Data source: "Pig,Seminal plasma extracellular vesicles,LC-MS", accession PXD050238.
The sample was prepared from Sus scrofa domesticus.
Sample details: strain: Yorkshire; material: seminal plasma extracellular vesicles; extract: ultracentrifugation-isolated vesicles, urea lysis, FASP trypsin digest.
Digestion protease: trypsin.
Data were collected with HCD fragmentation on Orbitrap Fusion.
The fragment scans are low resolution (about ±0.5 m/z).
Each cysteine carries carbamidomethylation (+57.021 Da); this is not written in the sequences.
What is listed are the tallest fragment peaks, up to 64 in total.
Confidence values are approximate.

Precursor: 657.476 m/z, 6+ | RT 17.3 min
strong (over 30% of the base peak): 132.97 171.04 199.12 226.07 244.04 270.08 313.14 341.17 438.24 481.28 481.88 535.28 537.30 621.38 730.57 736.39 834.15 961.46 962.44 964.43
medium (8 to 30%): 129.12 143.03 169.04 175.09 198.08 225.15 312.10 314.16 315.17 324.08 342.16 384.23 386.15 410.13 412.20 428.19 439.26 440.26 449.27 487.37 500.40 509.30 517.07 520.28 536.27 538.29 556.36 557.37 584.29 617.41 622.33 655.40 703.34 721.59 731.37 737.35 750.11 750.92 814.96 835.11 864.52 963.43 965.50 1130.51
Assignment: VVAAAGDACPPQDVPSKDPGHQDPAPQDSAPQDTAHHR
Confidence: 99%
Calculated mass: 3938.7990 Da
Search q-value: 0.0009
Protein: TBC1 domain family member 10A (TBC1D10A, A0A8D1QZX2)
Organism: Sus scrofa
Residues the ladder does not order: G6-D7, C9-A25, P26-A30
Explained peaks: 171.04 (a2) | 175.09 (y1) | 199.12 (b2) | 225.15 (y3^2+) | 270.08 (b3) | 312.10 (y2) | 341.17 (b4) | 384.23 (a5) | 412.20 (b5) | 449.27 (y3) | 481.28 (y8^2+) | 520.28 (y4) | 584.29 (b7) | 621.38 (y5) | 622.33 (y5 M+1) | 655.40 (b8) | 730.57 (y13^2+) | 736.39 (y6) | 737.35 (y6 M+1) | 864.52 (y7) | 961.46 (y8) | 962.44 (y8 M+1)